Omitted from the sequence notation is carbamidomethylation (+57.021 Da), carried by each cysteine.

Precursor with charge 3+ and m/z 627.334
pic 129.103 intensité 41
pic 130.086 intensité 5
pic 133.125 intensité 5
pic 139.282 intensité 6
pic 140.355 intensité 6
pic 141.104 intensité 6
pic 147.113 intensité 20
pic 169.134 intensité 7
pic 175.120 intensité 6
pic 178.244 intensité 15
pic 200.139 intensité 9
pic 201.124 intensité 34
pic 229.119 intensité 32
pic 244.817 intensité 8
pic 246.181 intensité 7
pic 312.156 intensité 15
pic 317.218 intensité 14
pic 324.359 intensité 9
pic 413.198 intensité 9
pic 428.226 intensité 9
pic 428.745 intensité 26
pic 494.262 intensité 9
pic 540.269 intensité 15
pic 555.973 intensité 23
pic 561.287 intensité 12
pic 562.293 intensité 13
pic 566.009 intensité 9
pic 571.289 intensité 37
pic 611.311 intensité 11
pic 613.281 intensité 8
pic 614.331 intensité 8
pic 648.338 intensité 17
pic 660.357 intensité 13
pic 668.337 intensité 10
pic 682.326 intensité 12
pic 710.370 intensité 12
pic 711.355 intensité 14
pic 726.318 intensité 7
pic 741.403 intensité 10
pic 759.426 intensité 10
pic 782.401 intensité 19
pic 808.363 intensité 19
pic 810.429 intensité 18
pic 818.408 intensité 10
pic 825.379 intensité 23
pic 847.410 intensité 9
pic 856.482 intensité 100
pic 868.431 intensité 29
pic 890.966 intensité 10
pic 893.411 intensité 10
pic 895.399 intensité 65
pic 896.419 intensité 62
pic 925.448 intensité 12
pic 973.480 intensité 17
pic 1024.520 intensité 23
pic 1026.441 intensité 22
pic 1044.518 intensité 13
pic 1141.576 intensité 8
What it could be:
1. VDGRPGENAKPVDLDAVK | 99%
Modified residues: none
Chemical formula: C80H134N24O28
Matched intensity: 58%
Backbone bonds with an ion: 12 of 17
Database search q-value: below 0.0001
Protein match: Pyruvate carboxylase 1 (pyc-1, O17732)
Location: 970-987
Interpreted peaks:
| m/z | ion |
|---|---|
| 147.113 | y1 |
| 246.181 | y2 |
| 317.218 | y3 |
| 660.357 | y6 |
| 759.426 | y7 |
| 856.482 | y8 |
| 428.745 | y8++ |
| 555.973 | y16+++ |
| 890.966 | y17++ |
| 428.226 | b4 |
| 825.379 | b8 |
| 413.198 | b8++ |
| 896.419 | b9 |
| 1024.520 | b10 |
| 561.287 | b11++ |
| 668.337 | b13++ |
| 782.401 | b15++ |
| 129.103 | y1-H2O |
| 130.086 | y1-NH3 |
| 808.363 | b8-NH3 |
| 868.431 | a9 |
| 200.139 | int. AK |
| 201.124 | int. DL-CO |
| 229.119 | int. DL |
| 312.156 | int. PVD |
| 540.269 | int. PVDLD |

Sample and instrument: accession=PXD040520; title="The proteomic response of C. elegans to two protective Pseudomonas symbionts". This sample is of Caenorhabditis elegans origin. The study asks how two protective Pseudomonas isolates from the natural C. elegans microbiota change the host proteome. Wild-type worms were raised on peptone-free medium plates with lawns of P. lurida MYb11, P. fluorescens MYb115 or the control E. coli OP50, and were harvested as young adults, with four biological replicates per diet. Conditions of this sample: material: whole body; genotype: wild type; treatment: Escherichia coli OP50 (control); time: 12 h post L4 (young adult); medium: peptone-free medium plates. Protease for the digest: trypsin. Acquired on Orbitrap Fusion Lumos with HCD.